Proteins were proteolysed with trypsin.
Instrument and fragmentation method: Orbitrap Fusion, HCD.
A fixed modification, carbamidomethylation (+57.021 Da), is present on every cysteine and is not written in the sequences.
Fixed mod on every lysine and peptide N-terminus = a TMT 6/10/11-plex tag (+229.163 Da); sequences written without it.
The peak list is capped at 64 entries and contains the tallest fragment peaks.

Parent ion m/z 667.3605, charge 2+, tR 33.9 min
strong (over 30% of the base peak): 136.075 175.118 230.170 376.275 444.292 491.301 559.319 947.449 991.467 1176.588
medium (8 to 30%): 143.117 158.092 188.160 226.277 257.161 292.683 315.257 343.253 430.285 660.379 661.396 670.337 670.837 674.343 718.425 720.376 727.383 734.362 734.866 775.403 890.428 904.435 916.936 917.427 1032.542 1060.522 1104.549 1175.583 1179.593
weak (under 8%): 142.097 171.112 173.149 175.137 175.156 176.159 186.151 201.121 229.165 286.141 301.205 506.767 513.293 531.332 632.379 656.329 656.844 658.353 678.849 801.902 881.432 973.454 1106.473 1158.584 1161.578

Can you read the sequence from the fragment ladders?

In neutral form, the 2+ precursor at m/z 667.3605 has a mass of 1332.706 Da.

The y series goes from the C-terminus, and its starting value is water plus a proton (19.018):
y1 175.118: +156.100 = R
y? 444.292: +269.174 = a gap (could be L/I + R, in either order)
y? 559.319: +115.027 = D
y? 674.343: +115.024 = D
y? 904.435: +230.092 = a gap (could be E + T, or M + V, in either order)
y? 991.467: +87.032 = S
Step from the last y ion to MH+: 342.25 = L/I with the terminal +229.16

b-ion series, N-terminus onward, starting at 1.007 (a proton):
b1 343.253: +342.246 = L/I with the terminal +229.16
b2 430.285: +87.032 = S
b3 531.332: +101.047 = T
b4 660.379: +129.047 = E
b5 775.403: +115.024 = D
b6 890.428: +115.025 = D
b7 947.449: +57.021 = G
(MH+ - H2O) less the final b ion: 368.25 = residues left unassigned

The complement of y 175.118 lies 212.15 from b 947.449: a gap (could be L/I + V, in either order)

Result: LSTEDDG[gap 212.15]R, incomplete where a mass is shown. Mass does not tell L from I, so L stands for either.

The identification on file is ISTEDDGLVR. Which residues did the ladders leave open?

- LV: calculated 212.152, observed 212.15
Peptide mass: 1332.709 Da (calculated).

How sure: 99%
Assigned peaks: 143.117 [GL-CO internal] | 158.092 [y1-NH3] | 171.112 [GL internal] | 175.118 [y1] | 230.170 [tag ion] | 257.161 [y2-NH3] | 286.141 [DGL internal] | 315.257 [a1] | 343.253 [b1] | 430.285 [b2] | 444.292 [y4] | 531.332 [b3] | 559.319 [y5] | 632.379 [a4] | 656.329 [y6-H2O] | 658.353 [parent-H2O++] | 660.379 [b4] | 674.343 [y6] | 775.403 [b5] | 890.428 [b6] | 904.435 [y8] | 947.449 [b7] | 973.454 [y9-H2O] | 991.467 [y9]